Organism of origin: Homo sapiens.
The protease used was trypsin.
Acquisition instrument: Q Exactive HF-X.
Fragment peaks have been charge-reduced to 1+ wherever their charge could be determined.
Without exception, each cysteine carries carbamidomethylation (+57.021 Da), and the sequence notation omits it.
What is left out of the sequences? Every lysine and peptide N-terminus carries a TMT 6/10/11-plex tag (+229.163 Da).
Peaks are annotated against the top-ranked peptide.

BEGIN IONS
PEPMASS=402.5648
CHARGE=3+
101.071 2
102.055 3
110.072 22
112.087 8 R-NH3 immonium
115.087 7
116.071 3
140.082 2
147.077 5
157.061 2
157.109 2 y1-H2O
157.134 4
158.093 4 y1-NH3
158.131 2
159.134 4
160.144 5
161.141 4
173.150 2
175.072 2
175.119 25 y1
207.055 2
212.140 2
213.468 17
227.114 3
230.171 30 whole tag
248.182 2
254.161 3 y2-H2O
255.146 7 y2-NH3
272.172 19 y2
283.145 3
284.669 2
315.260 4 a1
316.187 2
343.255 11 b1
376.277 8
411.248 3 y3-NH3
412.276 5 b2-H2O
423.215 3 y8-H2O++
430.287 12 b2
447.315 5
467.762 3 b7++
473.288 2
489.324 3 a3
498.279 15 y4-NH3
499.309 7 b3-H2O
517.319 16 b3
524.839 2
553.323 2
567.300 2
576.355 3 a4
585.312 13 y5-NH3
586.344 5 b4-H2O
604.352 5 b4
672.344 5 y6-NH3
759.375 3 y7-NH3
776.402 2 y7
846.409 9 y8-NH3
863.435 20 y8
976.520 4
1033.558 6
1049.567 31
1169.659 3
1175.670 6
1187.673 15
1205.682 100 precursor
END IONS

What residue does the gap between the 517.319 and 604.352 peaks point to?
Delta = 87.033; match: serine (S) (residue mass 87.032).

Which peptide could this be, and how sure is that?
1) LSSSSSRPR (prob. 99%)

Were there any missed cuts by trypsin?
None present.